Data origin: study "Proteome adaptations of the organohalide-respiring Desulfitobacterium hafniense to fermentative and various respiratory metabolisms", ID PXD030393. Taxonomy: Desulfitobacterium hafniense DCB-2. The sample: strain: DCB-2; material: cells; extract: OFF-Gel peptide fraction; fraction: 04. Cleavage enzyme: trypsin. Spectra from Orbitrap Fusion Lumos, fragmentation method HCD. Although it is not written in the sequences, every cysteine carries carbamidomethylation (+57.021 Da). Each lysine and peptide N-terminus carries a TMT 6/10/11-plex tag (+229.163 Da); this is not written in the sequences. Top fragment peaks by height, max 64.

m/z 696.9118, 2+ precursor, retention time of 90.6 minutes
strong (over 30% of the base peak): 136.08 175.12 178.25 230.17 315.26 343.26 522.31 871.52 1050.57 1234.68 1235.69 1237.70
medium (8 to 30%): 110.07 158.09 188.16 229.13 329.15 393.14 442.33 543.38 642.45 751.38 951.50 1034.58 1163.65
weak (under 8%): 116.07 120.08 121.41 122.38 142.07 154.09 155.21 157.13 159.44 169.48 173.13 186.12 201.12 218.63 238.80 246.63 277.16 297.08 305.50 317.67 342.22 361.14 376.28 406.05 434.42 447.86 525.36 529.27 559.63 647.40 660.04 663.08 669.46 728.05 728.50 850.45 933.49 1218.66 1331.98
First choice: IVTVNDYLAR (confidence 99%)
Modifications: only the fixed ones
Formula: C60[13C]4H106N15[15N]O18
Mass error: +8.2 ppm
Intensity explained: 63%
Cleavages seen: 7 of 9
Source protein: Protein translocase subunit SecA (secA, Q24MT3)
Species: Desulfitobacterium hafniense
Observed mass: 1391.809 Da
Cleavage: one end was not made by the enzyme
Peak identities:
ion	m/z
y1	175.12
y4	522.31
y6	751.38
y7	850.45
y8	951.50
y9	1050.57
b1	343.26
b2	442.33
b3	543.38
b4	642.45
b6	871.52
b7	1034.58
y1-NH3	158.09
y2-NH3	229.13
y3-NH3	342.22
y8-H2O	933.49
b3-H2O	525.36
a1	315.26
VT-CO internal	173.13
VT internal	201.12
YL internal	277.16
VND internal	329.15
NDY internal	393.14
immonium Y	136.08
intact tag	230.17